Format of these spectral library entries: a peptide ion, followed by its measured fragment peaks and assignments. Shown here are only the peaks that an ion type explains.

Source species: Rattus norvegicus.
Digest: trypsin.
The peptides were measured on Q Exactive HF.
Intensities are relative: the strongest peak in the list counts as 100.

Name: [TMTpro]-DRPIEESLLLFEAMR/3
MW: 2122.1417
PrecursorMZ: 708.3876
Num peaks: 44
112.087 2 imm. R-NH3
120.081 7 imm. F
158.092 2 y1-NH3
175.119 10 y1
289.133 2 y2-NH3
348.155 1 int FEA
360.170 2 y3-NH3
377.197 7 y3
420.241 2 b1
506.239 2 y4
559.316 4 b2-NH3
576.342 3 b2
653.308 7 y5
656.369 1 b3-NH3
766.392 9 y6
769.453 3 b4-NH3
879.476 8 y7
887.527 2 a5
898.494 2 b5-NH3
915.521 2 b5
992.560 3 y8
1016.570 2 a6
1027.538 1 b6-NH3
1044.565 3 b6
1079.593 8 y9
1103.603 2 a7
1114.568 2 b7-NH3
1131.597 5 b7
1208.635 7 y10
1216.686 5 a8
1244.681 11 b8
1319.670 1 y11-H2O
1329.770 2 a9
1337.677 5 y11
1357.765 20 b9
1450.762 1 y12
1470.849 16 b10
1547.815 13 y13
1617.918 5 b11
1686.892 3 y14-NH3
1703.915 14 y14
1746.959 7 b12
1817.999 2 b13
2123.148 100 parent
Est. probability: 0.99

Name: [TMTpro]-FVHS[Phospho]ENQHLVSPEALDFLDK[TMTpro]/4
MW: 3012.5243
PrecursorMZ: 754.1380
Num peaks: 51
110.071 12 imm. H
120.081 64 imm. F
157.097 3 int SP-CO
157.133 4 int AL-CO
167.081 4 int SP-H2O
185.092 8 int SP
185.128 3 int AL
199.108 6 int PE-CO
201.123 3 int LD-CO
227.102 13 int PE
229.118 5 int LD
235.107 8 int DF-CO
263.102 3 int DF
296.124 2 int SPE-H2O
298.139 16 int PEA
300.155 2 int ALD
305.214 11 cleaved tag
314.135 6 int SPE
385.171 4 int SPEA
451.319 52 y1
452.282 4 b1
500.761 2 b6-H3PO4++
525.925 3 b10+++
526.251 12 int PEALD
548.335 4 y2-H2O
551.351 9 b2
566.346 100 y2
662.398 3 y3-NH3
679.430 40 y3
688.411 6 b3
826.498 11 y4
941.526 9 y5
1128.574 10 b7-H3PO4
1265.633 44 b8-H3PO4
1335.614 14 a8
1363.610 35 b8
1378.717 32 b9-H3PO4
1448.699 6 a9
1476.693 27 b9
1477.787 45 b10-H3PO4
1564.817 27 b11-H3PO4
1575.762 37 b10
1644.783 48 b11-H2O
1662.794 22 b11
1759.847 4 b12
1790.914 27 b13-H3PO4
1861.947 15 b14-H3PO4
1888.889 34 b13
1959.928 13 b14
2090.062 21 b16-H3PO4
2188.037 9 b16
Est. probability: 0.99

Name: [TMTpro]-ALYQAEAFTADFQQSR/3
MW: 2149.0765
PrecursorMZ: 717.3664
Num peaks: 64
120.081 47 imm. F
136.076 65 imm. Y
145.097 3 int TA-CO
155.081 5 int TA-H2O
158.092 3 y1-NH3
172.108 2 int QA-CO
173.092 7 int TA
175.119 11 y1
183.076 4 int AE-H2O
191.118 5 int AF-CO
200.103 4 int QA
201.087 20 int AE
219.113 2 int AF
221.129 4 int FT-CO
231.113 4 int FT-H2O
245.124 2 y2-NH3
249.123 5 int FT
262.151 7 y2
272.124 4 int AEA
276.134 3 int FQ
288.119 4 int TAD
292.129 13 int YQ
302.150 4 int AFT-H2O
305.215 5 cleaved tag
320.160 3 int AFT
329.145 4 int QAE
348.256 4 a1
373.183 4 y3-NH3
376.252 22 b1
390.209 7 y3
435.187 2 int FTAD
461.341 4 a2
489.336 97 b2
501.241 3 y4-NH3
518.268 11 y4
624.404 9 a3
648.309 3 y5-NH3
652.399 100 b3
665.337 55 y5
752.463 6 a4
763.338 3 y6-NH3
763.430 2 b4-NH3
780.363 42 y6
780.457 93 b4
823.501 2 a5
834.375 2 y7-NH3
834.467 3 b5-NH3
851.400 50 y7
851.494 56 b5
934.437 3 y8-H2O
935.424 2 y8-NH3
952.449 66 y8
963.512 3 b6-NH3
980.537 31 b6
1034.547 2 b7-NH3
1051.574 19 b7
1081.507 6 y9-H2O
1099.517 50 y9
1152.542 7 y10-H2O
1170.554 30 y10
1281.584 4 y11-H2O
1299.596 12 y11
1352.621 2 y12-H2O
1370.634 9 y12
Est. probability: 0.99

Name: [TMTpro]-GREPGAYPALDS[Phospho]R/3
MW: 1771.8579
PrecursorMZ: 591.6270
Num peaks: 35
112.087 11 imm. R-NH3
136.076 37 imm. Y
158.092 7 y1-NH3
175.119 14 y1
226.118 6 int PGA
244.140 30 y2-H3PO4
259.672 14 b2++
305.214 6 cleaved tag
324.193 16 b3++
359.167 9 y3-H3PO4
392.716 5 b5-NH3++
397.208 5 int PALD
472.251 14 y4-H3PO4
501.309 5 b2-NH3
543.288 15 y5-H3PO4
619.384 22 a3
630.352 25 b3-NH3
640.341 100 y6-H3PO4
784.426 13 b5-NH3
803.403 17 y7-H3PO4
844.495 14 a6
855.463 21 b6-NH3
872.488 15 b6
874.440 6 y8-H3PO4
931.462 11 y9-H3PO4
1007.559 26 a7
1018.528 5 b7-NH3
1028.514 80 y10-H3PO4
1035.553 38 b7
1132.604 15 b8
1157.557 14 y11-H3PO4
1203.641 44 b9
1288.733 7 a10
1316.727 18 b10
1431.754 23 b11
Est. probability: 0.99